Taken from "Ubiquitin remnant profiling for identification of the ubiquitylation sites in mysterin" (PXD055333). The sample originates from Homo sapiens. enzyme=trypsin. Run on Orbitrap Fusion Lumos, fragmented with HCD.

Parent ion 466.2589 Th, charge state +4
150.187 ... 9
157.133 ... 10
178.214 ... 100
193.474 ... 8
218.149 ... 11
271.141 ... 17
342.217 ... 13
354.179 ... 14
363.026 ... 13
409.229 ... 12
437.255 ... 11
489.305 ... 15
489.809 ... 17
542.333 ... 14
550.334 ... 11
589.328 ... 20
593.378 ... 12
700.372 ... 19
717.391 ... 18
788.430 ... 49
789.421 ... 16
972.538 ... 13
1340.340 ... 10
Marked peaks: y2 (218.149), b2 (342.217), b4 (542.333), y4 (589.328), y5-17 (700.372), y5 (717.391), y6 (788.430), y8 (972.538)
Peptide call: VK(gg)VTFNSALAQK(gg)EAK (85%)
Modified residues: a diglycine remnant of ubiquitin on K2 and a diglycine remnant of ubiquitin on K12; Mass error: +0.4 ppm; Cleavages seen: 7 of 14; Source protein: Integral membrane protein 2B (ITM2B, Q9Y287); Position in protein: 2-16; Order taken from the database: V1-K2, V3-T4, F5-S7, A8-L9, K12-E13, A14-K15